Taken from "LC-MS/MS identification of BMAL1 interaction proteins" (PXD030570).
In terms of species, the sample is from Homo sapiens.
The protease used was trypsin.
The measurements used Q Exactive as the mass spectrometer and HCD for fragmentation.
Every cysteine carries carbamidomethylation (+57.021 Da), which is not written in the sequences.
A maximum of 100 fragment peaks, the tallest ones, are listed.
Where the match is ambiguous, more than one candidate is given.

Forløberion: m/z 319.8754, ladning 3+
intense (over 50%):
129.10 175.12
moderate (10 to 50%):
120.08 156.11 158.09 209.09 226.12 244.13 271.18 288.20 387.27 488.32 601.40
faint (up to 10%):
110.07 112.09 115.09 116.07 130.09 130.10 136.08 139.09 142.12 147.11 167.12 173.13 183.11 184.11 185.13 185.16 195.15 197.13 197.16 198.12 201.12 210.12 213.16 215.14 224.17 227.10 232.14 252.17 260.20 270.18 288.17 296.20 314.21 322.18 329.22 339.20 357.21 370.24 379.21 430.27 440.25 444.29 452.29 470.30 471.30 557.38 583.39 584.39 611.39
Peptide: LDKLTVLR
Chance of being right: 90%
Could also be: none found
Modifications: none; Chemical formula: C43H80N12O12; Monoisotopic mass: 956.6019 Da; Mass error: +2.6 ppm; Explained intensity: 52%; Backbone bonds with an ion: 5 of 7; Stretches of unproven order: L1-K3
Annotated peaks: imm(R-NH3) 112.09 | y1-NH3 158.09 | y1 175.12 | int. VL-CO 185.16 | int. LT-H2O 197.13 | a2 201.12 | int. VL 213.16 | int. LT 215.14 | int. DK 244.13 | y2-NH3 271.18 | y2 288.20 | int. LTV-H2O 296.20 | int. LTV 314.21 | a3 329.22 | b3-H2O 339.20 | b3 357.21 | y3-NH3 370.24 | y3 387.27 | b4-H2O 452.29 | y4-H2O 470.30 | y4 488.32 | y5-H2O 583.39 | y5 601.40